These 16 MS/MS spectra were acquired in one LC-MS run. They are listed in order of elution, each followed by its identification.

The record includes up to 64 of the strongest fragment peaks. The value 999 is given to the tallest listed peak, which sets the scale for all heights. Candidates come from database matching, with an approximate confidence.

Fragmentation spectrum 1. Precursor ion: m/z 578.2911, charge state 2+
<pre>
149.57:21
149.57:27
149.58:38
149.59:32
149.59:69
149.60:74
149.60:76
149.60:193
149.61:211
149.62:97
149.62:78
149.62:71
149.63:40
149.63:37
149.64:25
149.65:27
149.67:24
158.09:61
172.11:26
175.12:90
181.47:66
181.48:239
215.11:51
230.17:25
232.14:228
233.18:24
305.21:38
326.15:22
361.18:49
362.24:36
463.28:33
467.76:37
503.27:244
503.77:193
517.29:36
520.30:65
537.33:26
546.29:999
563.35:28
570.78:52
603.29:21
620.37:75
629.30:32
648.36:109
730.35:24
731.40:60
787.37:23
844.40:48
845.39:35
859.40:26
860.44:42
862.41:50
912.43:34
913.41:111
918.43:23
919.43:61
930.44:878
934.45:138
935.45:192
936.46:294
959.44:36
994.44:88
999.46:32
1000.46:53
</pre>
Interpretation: [TMTpro]-GTGQM[Oxidation]EGR, probability 90%
Calculated mass: 1154.5675 Da
Bond coverage: 7 of 7
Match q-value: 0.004
Observed mass: 1154.568 Da
Fragment assignments: y1-NH3 (158.09) | y1 (175.12) | y2-NH3 (215.11) | y2 (232.14) | cleaved tag (305.21) | y3 (361.18) | b1 (362.24) | b2 (463.28) | b3 (520.30) | prec-CH4SO++ (546.29) | a4 (620.37) | y6-CH4SO (629.30) | b4 (648.36) | y7-CH4SO (730.35) | b5-CH4SO (731.40) | b6-CH4SO (860.44)

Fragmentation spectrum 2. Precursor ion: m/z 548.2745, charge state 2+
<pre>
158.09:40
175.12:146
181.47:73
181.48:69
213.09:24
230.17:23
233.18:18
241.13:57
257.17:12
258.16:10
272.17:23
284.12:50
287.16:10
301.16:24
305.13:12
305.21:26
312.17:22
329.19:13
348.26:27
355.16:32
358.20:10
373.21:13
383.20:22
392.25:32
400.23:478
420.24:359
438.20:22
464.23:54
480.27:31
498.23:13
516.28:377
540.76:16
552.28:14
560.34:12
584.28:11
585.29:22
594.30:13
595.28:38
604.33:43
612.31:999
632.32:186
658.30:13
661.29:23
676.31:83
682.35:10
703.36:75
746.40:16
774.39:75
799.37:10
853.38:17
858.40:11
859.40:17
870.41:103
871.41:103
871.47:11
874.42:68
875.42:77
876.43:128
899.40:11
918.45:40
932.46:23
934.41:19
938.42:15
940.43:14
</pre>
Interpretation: [TMTpro]-DPDAAM[Oxidation]R, probability 98%
Calculated mass: 1094.5351 Da
Bond coverage: 5 of 6
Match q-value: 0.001
Observed mass: 1094.534 Da
Fragment assignments: y1-NH3 (158.09) | y1 (175.12) | y2-CH4SO (258.16) | int PDA (284.12) | y2-NH3 (305.13) | cleaved tag (305.21) | y3-CH4SO (329.19) | int PDAA (355.16) | a1 (392.25) | y4-CH4SO (400.23) | b1 (420.24) | y4 (464.23) | prec-CH4SO++ (516.28) | a3 (604.33) | y6-CH4SO (612.31) | b3 (632.32) | y6-H2O (658.30) | y6 (676.31) | b4 (703.36) | a5 (746.40) | b5 (774.39)

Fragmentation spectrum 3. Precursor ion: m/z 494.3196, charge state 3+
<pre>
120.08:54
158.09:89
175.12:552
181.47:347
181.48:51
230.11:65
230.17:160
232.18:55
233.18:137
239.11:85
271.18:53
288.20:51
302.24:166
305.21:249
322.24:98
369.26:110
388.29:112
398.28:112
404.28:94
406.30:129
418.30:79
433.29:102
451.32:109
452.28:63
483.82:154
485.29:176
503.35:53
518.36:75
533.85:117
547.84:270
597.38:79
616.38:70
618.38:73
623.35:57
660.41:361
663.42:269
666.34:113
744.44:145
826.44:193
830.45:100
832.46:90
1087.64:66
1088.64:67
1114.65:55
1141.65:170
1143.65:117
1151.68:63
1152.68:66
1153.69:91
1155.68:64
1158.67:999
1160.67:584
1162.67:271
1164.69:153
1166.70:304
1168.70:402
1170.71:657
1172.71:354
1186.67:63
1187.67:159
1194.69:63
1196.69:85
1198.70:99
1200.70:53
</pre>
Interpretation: [TMTpro]-K[TMTpro]QTQVLR, probability 99%
Calculated mass: 1479.9382 Da
Bond coverage: 6 of 6
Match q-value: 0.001
Observed mass: 1479.937 Da
Fragment assignments: y1-NH3 (158.09) | y1 (175.12) | y2-NH3 (271.18) | y2 (288.20) | cleaved tag (305.21) | b1++ (369.26) | b2++ (433.29) | b3++ (483.82) | b4++ (547.84) | b5++ (597.38) | y5 (616.38) | y6 (744.44)

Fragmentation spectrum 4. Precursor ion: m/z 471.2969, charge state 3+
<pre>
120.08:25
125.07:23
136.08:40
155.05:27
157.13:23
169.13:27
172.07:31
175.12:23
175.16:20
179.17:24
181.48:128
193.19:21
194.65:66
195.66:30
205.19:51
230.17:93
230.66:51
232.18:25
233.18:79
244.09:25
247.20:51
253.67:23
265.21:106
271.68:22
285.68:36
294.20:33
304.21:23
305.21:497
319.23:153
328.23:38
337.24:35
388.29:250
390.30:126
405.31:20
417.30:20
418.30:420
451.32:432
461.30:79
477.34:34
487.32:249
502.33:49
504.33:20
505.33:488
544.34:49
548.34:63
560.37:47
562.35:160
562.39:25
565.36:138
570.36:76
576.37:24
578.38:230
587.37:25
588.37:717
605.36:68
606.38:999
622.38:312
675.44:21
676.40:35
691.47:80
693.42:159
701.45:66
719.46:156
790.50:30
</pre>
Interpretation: [TMTpro]-LSTIAGNK[TMTpro], probability 99%
Calculated mass: 1410.8692 Da
Bond coverage: 7 of 7
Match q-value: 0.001
Observed mass: 1410.869 Da
Fragment assignments: int GN (172.07) | cleaved tag (305.21) | a1 (390.30) | b1 (418.30) | y1 (451.32) | a2 (477.34) | b2-H2O (487.32) | b2 (505.33) | y2-NH3 (548.34) | y2 (565.36) | a3 (578.38) | b3-H2O (588.37) | y3-NH3 (605.36) | b3 (606.38) | y3 (622.38) | y4-NH3 (676.40) | a4 (691.47) | y4 (693.42) | b4-H2O (701.45) | b4 (719.46) | b5 (790.50)

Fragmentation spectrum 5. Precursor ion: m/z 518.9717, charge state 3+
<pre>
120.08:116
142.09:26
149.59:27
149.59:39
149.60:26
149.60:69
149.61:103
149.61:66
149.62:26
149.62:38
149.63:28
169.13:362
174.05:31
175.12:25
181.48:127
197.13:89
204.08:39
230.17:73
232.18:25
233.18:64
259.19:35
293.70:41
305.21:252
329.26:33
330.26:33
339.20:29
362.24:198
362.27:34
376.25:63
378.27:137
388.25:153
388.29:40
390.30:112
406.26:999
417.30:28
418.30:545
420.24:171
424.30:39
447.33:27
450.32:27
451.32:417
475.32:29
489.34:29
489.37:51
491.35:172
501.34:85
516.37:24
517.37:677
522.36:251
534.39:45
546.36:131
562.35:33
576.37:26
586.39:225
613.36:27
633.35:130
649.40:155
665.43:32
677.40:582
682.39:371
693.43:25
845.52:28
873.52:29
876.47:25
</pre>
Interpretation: [TMTpro]-LVC[Carbamidomethyl]PVC[Carbamidomethyl]AK[TMTpro], probability 99%
Calculated mass: 1553.8919 Da
Bond coverage: 6 of 7
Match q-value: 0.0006
Observed mass: 1553.893 Da
Fragment assignments: cleaved tag (305.21) | a1 (390.30) | b1 (418.30) | y1 (451.32) | a2 (489.37) | b2 (517.37) | y2 (522.36) | a3 (649.40) | b3 (677.40) | y3 (682.39) | a5 (845.52) | b5 (873.52)

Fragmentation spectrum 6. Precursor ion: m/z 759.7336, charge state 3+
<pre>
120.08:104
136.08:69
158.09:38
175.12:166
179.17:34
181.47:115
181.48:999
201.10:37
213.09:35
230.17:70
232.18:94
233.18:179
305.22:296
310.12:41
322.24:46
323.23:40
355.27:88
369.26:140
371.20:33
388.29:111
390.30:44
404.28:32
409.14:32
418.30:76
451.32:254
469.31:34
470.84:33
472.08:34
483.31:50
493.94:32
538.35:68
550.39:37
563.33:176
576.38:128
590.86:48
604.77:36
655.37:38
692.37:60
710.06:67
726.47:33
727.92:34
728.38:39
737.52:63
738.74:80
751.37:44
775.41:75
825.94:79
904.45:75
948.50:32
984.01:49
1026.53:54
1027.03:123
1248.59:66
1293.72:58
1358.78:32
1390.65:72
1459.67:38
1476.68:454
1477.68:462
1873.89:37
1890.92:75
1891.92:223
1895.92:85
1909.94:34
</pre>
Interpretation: [TMTpro]-K[TMTpro]PMSQEEM[Oxidation]EFIQR, probability 90%
Calculated mass: 2276.1790 Da
Bond coverage: 7 of 12
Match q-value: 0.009
Observed mass: 2276.179 Da
Fragment assignments: imm(F) (120.08) | y1-NH3 (158.09) | y1 (175.12) | cleaved tag (305.22) | b1++ (369.26) | b3++ (483.31) | y4 (563.33) | b5++ (590.86) | b6++ (655.37) | y5 (692.37) | b1 (737.52) | y6-CH4SO (775.41) | y7-CH4SO (904.45) | y10-CH4SO (1248.59) | y12-CH4SO (1476.68) | y12-CH4SO iso1 (1477.68)

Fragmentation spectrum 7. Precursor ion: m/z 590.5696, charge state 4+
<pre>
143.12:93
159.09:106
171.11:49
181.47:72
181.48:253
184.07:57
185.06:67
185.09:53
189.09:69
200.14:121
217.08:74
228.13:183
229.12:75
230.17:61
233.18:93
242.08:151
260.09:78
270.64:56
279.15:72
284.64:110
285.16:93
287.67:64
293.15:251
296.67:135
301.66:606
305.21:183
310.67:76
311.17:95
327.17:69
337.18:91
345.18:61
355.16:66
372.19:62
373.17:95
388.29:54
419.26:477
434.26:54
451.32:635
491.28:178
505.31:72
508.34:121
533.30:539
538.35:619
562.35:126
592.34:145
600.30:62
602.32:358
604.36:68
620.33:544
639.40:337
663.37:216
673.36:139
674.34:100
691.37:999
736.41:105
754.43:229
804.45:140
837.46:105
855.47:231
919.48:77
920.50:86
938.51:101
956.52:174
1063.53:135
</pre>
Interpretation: [TMTpro]-NNSAIDSGINLTTDTSK[TMTpro], probability 99%
Calculated mass: 2358.2524 Da
Bond coverage: 13 of 16
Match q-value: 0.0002
Observed mass: 2358.249 Da
Fragment assignments: int GI-CO (143.12) | int GI (171.11) | int TS (189.09) | int IN-CO (200.14) | int TD (217.08) | int IN (228.13) | int ID (229.12) | int DSG-H2O (242.08) | int DSG (260.09) | int GIN (285.16) | cleaved tag (305.21) | int SGIN (372.19) | int IDSG (373.17) | b1 (419.26) | y1 (451.32) | a2 (505.31) | b2 (533.30) | y2 (538.35) | b3-H2O (602.32) | b3 (620.33) | y3 (639.40) | a4 (663.37) | b4-H2O (673.36) | b4-NH3 (674.34) | b4 (691.37) | y4-H2O (736.41) | y4 (754.43) | b5 (804.45) | y5-H2O (837.46) | y5 (855.47) | b6 (919.48) | y6-H2O (938.51) | y6 (956.52) | b8 (1063.53)

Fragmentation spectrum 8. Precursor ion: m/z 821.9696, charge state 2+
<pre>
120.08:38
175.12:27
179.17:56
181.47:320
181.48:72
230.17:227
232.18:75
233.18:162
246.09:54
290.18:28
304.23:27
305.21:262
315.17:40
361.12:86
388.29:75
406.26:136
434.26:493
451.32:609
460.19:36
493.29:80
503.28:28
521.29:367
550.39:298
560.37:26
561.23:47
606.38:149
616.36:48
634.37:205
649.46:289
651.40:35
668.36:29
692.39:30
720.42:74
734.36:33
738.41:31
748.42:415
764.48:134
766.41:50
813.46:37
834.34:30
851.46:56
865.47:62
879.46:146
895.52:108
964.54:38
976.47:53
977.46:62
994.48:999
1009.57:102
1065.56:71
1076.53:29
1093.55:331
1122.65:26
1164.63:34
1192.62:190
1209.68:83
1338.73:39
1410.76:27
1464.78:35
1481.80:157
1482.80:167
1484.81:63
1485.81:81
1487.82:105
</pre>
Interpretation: [TMTpro]-ESLNMDVVK[TMTpro], probability 99%
Calculated mass: 1641.9257 Da
Bond coverage: 8 of 8
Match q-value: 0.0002
Observed mass: 1641.925 Da
Fragment assignments: int NM (246.09) | cleaved tag (305.21) | int SLN (315.17) | int NMD (361.12) | a1 (406.26) | b1 (434.26) | y1 (451.32) | int NMDV (460.19) | a2 (493.29) | b2-H2O (503.28) | b2 (521.29) | y2 (550.39) | a3 (606.38) | b3-H2O (616.36) | b3 (634.37) | y3 (649.46) | a4 (720.42) | b4 (748.42) | y4 (764.48) | prec-NH3++ (813.46) | a5 (851.46) | b5 (879.46) | y5 (895.52) | b6-H2O (976.47) | b6-NH3 (977.46) | b6 (994.48) | y6 (1009.57) | a7 (1065.56) | b7-NH3 (1076.53) | b7 (1093.55) | y7 (1122.65) | a8 (1164.63) | b8 (1192.62) | y8 (1209.68)

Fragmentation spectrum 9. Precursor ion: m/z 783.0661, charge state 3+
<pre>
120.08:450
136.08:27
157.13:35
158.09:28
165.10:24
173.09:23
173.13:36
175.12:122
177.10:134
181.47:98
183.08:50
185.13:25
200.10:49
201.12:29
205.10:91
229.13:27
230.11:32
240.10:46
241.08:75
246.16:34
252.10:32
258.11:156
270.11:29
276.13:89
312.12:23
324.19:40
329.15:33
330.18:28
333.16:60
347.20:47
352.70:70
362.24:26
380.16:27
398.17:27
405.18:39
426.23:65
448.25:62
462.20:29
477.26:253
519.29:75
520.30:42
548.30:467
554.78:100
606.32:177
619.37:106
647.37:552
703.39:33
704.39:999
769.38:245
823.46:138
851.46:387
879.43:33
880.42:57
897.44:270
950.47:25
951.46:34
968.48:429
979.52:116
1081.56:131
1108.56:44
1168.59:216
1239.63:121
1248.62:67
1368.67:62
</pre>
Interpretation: [TMTpro]-GDAVGFQEASLAQYSATTAR, probability 99%
Calculated mass: 2346.1776 Da
Bond coverage: 19 of 19
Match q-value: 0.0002
Observed mass: 2346.176 Da
Fragment assignments: imm(F) (120.08) | imm(Y) (136.08) | int LA-CO (157.13) | y1-NH3 (158.09) | y3-H2O++ (165.10) | int AT (173.09) | int SL-CO (173.13) | y1 (175.12) | int GF-CO (177.10) | int LA (185.13) | int AQ (200.10) | int SL (201.12) | int GF (205.10) | y2-NH3 (229.13) | int QE-CO (230.11) | int QE-H2O (240.10) | y2 (246.16) | int QE (258.11) | int FQ (276.13) | int QEA (329.15) | y3-NH3 (330.18) | int GFQ (333.16) | y3 (347.20) | b1 (362.24) | int FQE (405.18) | y4 (448.25) | int GFQE (462.20) | b2 (477.26) | y5 (519.29) | a3 (520.30) | b3 (548.30) | y6 (606.32) | a4 (619.37) | b4 (647.37) | b5 (704.39) | y7 (769.38) | a6 (823.46) | b6 (851.46) | y8-H2O (879.43) | y8-NH3 (880.42) | y8 (897.44) | y9-H2O (950.47) | y9-NH3 (951.46) | y9 (968.48) | b7 (979.52) | y10 (1081.56) | b8 (1108.56) | y11 (1168.59) | y12 (1239.63) | b10-H2O (1248.62) | y13 (1368.67)

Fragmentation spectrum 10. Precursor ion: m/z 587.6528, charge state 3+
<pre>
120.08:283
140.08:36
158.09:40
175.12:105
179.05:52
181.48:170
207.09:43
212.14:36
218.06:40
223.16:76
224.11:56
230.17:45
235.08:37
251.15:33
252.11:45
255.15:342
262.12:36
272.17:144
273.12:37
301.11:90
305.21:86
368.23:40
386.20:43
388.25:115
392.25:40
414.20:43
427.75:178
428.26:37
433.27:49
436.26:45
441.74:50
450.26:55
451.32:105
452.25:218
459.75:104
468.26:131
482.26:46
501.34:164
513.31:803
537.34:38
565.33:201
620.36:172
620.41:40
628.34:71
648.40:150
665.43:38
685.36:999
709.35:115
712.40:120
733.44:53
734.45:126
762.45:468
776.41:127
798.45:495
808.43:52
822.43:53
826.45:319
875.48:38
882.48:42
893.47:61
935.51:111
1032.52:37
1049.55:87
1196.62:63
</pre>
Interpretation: [TMTpro]-M[Oxidation]LFNHIGDGALPR, probability 99%
Calculated mass: 1759.9364 Da
Bond coverage: 10 of 12
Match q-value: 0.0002
Observed mass: 1759.937 Da
Fragment assignments: imm(F) (120.08) | y1-NH3 (158.09) | y1 (175.12) | int HI-CO (223.16) | int NH-CO (224.11) | int HI (251.15) | int NH (252.11) | y2-NH3 (255.15) | int FN (262.12) | y2 (272.17) | int GDGA (301.11) | cleaved tag (305.21) | y3-NH3 (368.23) | b1 (452.25) | y9-NH3++ (459.75) | y9++ (468.26) | b5++ (482.26) | b2-CH4SO (501.34) | y5 (513.31) | a2 (537.34) | b2 (565.33) | y6 (628.34) | b3-CH4SO (648.40) | y7 (685.36) | b3 (712.40) | b4-CH4SO (762.45) | y8 (798.45) | b4-H2O (808.43) | b4 (826.45) | y9 (935.51) | y10-NH3 (1032.52) | y10 (1049.55) | y11 (1196.62)

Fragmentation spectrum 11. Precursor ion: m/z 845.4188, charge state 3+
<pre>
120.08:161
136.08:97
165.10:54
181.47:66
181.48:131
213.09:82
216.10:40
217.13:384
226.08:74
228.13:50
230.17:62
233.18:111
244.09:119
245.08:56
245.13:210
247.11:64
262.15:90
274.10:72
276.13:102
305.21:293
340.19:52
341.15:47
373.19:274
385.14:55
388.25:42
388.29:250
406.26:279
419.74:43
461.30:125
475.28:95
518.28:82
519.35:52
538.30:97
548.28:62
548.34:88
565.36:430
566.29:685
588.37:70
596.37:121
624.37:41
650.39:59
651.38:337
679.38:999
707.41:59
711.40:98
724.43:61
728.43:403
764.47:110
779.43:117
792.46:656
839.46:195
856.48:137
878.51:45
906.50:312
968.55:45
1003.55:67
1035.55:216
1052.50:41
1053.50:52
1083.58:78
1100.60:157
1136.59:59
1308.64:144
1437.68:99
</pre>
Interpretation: [TMTpro]-TLMEPDQYSLGSYAPVSESR, probability 90%
Calculated mass: 2533.2331 Da
Bond coverage: 6 of 19
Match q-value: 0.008
Observed mass: 2533.235 Da
Fragment assignments: imm(Y) (136.08) | y2 (262.15) | cleaved tag (305.21) | y3-H2O (373.19) | b1 (406.26) | b2 (519.35) | b3 (650.39) | b4 (779.43) | y10 (1052.50) | y10 iso1 (1053.50)

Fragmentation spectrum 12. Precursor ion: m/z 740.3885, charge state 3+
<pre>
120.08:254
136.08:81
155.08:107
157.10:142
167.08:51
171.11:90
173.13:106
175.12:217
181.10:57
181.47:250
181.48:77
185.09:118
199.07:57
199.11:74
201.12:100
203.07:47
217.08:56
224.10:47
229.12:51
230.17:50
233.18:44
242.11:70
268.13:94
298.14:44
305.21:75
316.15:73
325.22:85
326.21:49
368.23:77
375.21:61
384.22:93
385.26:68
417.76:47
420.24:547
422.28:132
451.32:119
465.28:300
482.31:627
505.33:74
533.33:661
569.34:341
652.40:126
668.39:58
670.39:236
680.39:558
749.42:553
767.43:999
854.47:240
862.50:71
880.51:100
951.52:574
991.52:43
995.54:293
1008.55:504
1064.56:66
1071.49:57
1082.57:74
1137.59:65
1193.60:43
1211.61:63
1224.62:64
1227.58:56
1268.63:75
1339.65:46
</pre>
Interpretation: [TMTpro]-DLFSLDSEGPSPTSPPLR, probability 99%
Calculated mass: 2218.1442 Da
Bond coverage: 15 of 17
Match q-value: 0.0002
Observed mass: 2218.144 Da
Fragment assignments: imm(F) (120.08) | int GP (155.08) | int PS-CO (157.10) | int PS-H2O (167.08) | int PT-CO (171.11) | int SL-CO (173.13) | y1 (175.12) | int PT-H2O (181.10) | int PS (185.09) | int SE-H2O (199.07) | int PT (199.11) | int SL (201.12) | int DS (203.07) | int SE (217.08) | int GPS-H2O (224.10) | int LD (229.12) | int GPS (242.11) | int SLD-H2O (298.14) | cleaved tag (305.21) | int SLD (316.15) | y3-NH3 (368.23) | y7++ (384.22) | y3 (385.26) | b1 (420.24) | y4-NH3 (465.28) | y4 (482.31) | a2 (505.33) | b2 (533.33) | y5 (569.34) | a3 (652.40) | y6 (670.39) | b3 (680.39) | b4-H2O (749.42) | y8 (854.47) | b5-H2O (862.50) | b5 (880.51) | y9 (951.52) | y10-NH3 (991.52) | b6 (995.54) | y10 (1008.55) | b7-H2O (1064.56) | b7 (1082.57) | y11 (1137.59) | b8-H2O (1193.60) | b8 (1211.61) | y12 (1224.62) | b9 (1268.63) | y13 (1339.65)

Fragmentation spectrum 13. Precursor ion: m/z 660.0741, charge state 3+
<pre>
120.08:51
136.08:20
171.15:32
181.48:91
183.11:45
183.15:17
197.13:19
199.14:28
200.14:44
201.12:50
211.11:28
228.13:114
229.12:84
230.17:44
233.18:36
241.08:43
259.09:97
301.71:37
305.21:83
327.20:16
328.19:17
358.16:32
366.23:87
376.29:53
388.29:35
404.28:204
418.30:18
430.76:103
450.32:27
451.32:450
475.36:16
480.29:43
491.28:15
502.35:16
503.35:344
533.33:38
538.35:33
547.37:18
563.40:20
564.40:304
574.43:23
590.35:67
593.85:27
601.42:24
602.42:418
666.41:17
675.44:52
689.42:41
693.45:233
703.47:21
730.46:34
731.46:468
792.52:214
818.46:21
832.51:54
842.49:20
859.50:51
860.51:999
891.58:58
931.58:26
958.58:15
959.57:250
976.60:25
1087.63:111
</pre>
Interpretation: [TMTpro]-VVVEEVQVVELK[TMTpro], probability 99%
Calculated mass: 1977.2007 Da
Bond coverage: 11 of 11
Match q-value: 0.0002
Observed mass: 1977.200 Da
Fragment assignments: int VV-CO (171.15) | int VV (199.14) | int VQ-CO (200.14) | int VE-CO (201.12) | int VE-H2O (211.11) | int VQ (228.13) | int VE (229.12) | int EE-H2O (241.08) | int EE (259.09) | cleaved tag (305.21) | int VQV (327.20) | int VVE (328.19) | int VEE (358.16) | a1 (376.29) | b1 (404.28) | y1 (451.32) | a2 (475.36) | b2 (503.35) | y2 (564.40) | a3 (574.43) | b3 (602.42) | y3-H2O (675.44) | y3 (693.45) | a4 (703.47) | b4 (731.46) | y4 (792.52) | a5 (832.51) | b5-H2O (842.49) | b5 (860.51) | y5 (891.58) | a6 (931.58) | b6 (959.57) | b7 (1087.63)

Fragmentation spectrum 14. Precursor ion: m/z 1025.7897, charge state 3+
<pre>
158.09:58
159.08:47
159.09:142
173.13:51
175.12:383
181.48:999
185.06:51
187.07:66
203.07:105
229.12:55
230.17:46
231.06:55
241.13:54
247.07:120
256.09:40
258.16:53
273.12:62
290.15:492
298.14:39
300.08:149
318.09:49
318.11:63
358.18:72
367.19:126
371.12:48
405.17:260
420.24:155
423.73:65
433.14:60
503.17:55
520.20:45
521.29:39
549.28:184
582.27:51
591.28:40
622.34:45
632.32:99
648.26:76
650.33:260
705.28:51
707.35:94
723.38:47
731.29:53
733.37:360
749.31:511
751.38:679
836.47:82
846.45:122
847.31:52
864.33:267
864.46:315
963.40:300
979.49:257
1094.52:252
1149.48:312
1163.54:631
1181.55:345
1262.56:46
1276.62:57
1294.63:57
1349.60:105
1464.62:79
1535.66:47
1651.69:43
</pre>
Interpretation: [TMTpro]-DETTIDDSIMDADSLWVDTQDDDR, probability 99%
Calculated mass: 3074.3471 Da
Bond coverage: 22 of 23
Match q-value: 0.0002
Observed mass: 3074.347 Da
Fragment assignments: y1-NH3 (158.09) | int DA-CO (159.08) | imm(W) (159.09) | y1 (175.12) | int DS-H2O (185.06) | int DA (187.07) | int DS (203.07) | int ID (229.12) | int DD (231.06) | int MD (247.07) | y2-NH3 (273.12) | y2 (290.15) | int DDS-H2O (300.08) | int DDS (318.09) | int MDA (318.11) | y3 (405.17) | b1 (420.24) | int MDAD (433.14) | y4-NH3 (503.17) | y4 (520.20) | a2 (521.29) | b2 (549.28) | a3 (622.34) | b3-H2O (632.32) | y5 (648.26) | b3 (650.33) | a4 (723.38) | y6-H2O (731.29) | b4-H2O (733.37) | y6 (749.31) | b4 (751.38) | a5 (836.47) | b5-H2O (846.45) | y7-NH3 (847.31) | y7 (864.33) | b5 (864.46) | y8 (963.40) | b6 (979.49) | b7 (1094.52) | y9 (1149.48) | b8-H2O (1163.54) | b8 (1181.55) | y10 (1262.56) | b9-H2O (1276.62) | b9 (1294.63) | y11 (1349.60) | y12 (1464.62) | y13 (1535.66)

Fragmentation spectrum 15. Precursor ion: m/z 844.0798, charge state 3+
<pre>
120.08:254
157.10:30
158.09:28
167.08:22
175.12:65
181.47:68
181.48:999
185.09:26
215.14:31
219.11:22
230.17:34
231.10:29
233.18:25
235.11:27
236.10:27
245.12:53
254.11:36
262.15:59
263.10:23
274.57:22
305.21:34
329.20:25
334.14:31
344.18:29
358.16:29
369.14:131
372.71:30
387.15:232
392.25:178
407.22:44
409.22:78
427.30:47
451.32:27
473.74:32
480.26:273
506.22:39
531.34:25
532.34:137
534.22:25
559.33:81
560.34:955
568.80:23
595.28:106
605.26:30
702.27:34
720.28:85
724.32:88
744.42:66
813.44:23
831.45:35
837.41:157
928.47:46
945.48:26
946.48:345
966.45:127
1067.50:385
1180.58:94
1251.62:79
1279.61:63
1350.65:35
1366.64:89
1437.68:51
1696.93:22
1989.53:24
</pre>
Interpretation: [TMTpro]-SPAPSSDFADAITELEDAFSR, probability 99%
Calculated mass: 2529.2196 Da
Bond coverage: 18 of 20
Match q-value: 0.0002
Observed mass: 2529.218 Da
Fragment assignments: imm(F) (120.08) | int PS-CO (157.10) | y1-NH3 (158.09) | int PS-H2O (167.08) | y1 (175.12) | int PS (185.09) | int IT (215.14) | int FA (219.11) | int TE (231.10) | int FS (235.11) | y2-NH3 (245.12) | y2 (262.15) | int DF (263.10) | cleaved tag (305.21) | int DFA (334.14) | int ITE (344.18) | int LED (358.16) | int PSSD (387.15) | b1 (392.25) | y3 (409.22) | y4 (480.26) | a3 (532.34) | int PSSDF (534.22) | b3 (560.34) | y5 (595.28) | int PSSDFA (605.26) | y6 (724.32) | b5 (744.42) | b6-H2O (813.44) | b6 (831.45) | y7 (837.41) | b7-H2O (928.47) | b7 (946.48) | y8 (966.45) | y9 (1067.50) | y10 (1180.58) | y11 (1251.62) | b10 (1279.61) | b11 (1350.65) | y12 (1366.64) | y13 (1437.68)

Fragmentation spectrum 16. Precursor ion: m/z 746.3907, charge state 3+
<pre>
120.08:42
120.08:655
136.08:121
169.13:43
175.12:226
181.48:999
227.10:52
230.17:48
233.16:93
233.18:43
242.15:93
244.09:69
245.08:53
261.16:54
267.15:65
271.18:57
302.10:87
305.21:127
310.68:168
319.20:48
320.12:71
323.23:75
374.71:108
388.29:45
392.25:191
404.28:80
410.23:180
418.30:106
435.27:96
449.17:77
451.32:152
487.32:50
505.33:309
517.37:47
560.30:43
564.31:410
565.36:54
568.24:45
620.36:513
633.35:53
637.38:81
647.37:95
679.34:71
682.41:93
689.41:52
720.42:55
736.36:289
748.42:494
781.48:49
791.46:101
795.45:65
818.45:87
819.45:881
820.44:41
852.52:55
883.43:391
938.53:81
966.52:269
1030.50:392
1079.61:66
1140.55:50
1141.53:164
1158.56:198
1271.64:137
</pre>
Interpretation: [TMTpro]-SIDQAFLQFFGDEFLR, probability 99%
Calculated mass: 2236.1489 Da
Bond coverage: 14 of 15
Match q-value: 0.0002
Observed mass: 2236.150 Da
Fragment assignments: imm(F) (120.08) | y1 (175.12) | int FL-CO (233.16) | int LQ (242.15) | int DQ (244.09) | int DE (245.08) | int FL (261.16) | y2-NH3 (271.18) | int GDE (302.10) | cleaved tag (305.21) | int FGD (320.12) | b1 (392.25) | y3 (435.27) | int FGDE (449.17) | b2-H2O (487.32) | b2 (505.33) | y4 (564.31) | b3 (620.36) | y5 (679.34) | a4 (720.42) | y6 (736.36) | b4 (748.42) | a5 (791.46) | b5 (819.45) | y7 (883.43) | a6 (938.53) | b6 (966.52) | y8 (1030.50) | b7 (1079.61) | y9-H2O (1140.55) | y9-NH3 (1141.53) | y9 (1158.56) | y10 (1271.64)

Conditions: The study's record names Homo sapiens and Mus musculus. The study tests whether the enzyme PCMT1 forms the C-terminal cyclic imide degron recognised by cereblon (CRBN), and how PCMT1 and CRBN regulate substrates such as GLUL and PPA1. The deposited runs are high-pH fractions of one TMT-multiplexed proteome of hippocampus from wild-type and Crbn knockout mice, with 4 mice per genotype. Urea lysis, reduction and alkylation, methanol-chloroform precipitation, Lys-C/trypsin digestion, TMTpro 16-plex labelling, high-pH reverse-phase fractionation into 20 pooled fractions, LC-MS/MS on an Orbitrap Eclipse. Sample details: run type: fraction series; material: hippocampus; tmt channels: wild type and Crbn knockout mice (4 each); fraction: 4. The digest was prepared with trypsin. Fragmentation: HCD; instrument: Orbitrap Eclipse.